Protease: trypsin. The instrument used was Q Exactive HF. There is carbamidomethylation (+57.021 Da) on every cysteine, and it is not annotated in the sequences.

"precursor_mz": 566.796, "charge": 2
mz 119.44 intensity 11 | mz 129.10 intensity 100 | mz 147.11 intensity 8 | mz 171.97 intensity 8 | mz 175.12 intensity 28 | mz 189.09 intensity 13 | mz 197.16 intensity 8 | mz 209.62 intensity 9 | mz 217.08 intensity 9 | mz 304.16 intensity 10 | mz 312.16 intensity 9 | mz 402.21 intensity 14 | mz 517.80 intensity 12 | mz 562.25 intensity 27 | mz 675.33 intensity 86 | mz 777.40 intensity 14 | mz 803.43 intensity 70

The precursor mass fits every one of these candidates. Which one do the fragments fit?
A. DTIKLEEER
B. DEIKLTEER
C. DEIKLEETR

A (DTIKLEEER). Matched b and y fragment ions: 7 for A, 2 for B and 1 for C.

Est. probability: 0.99
Ions assigned:
175.12	y1
189.09	a2
217.08	b2
304.16	y2
312.16	b3-18
402.21	y6^2
562.25	y4
675.33	y5
803.43	y6